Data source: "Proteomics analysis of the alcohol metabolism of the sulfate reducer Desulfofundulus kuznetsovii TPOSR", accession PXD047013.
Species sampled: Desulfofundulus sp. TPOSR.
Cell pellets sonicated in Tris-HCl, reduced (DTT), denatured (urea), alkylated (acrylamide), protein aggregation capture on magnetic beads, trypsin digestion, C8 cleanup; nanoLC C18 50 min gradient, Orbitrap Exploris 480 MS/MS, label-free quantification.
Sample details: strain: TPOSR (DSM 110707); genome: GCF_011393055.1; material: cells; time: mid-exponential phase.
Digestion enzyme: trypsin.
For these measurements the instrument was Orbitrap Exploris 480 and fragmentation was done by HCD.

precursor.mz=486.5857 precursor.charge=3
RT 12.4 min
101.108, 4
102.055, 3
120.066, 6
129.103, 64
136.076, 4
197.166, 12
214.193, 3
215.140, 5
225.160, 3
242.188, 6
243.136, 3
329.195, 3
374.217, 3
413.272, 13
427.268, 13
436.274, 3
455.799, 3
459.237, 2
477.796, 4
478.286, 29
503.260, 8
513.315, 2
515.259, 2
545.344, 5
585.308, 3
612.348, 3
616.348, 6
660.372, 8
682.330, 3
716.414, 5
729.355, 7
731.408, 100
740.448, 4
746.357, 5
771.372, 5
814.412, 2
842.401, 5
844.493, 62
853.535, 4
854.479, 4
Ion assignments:
374.22 y3
503.26 y4
616.35 y5
585.31 b5
771.37 b7
842.40 b8
329.20 a3
814.41 a8
102.06 imm. E
Best match: AREVEEGALEQAR
Reliability: highly likely
Molecular formula: C59H100N20O23
Calculated monoisotopic mass: 1456.7270 Da
Intensity explained: 9%
Bond coverage: 5 of 12
From protein: 3'-phosphate/5'-hydroxy nucleic acid ligase (SAMN02745219_00991, A0A1M6DNX5)
Peptide ends: one end was not made by the enzyme
Order taken from the database: A1-E5, E6-G7, Q11-R13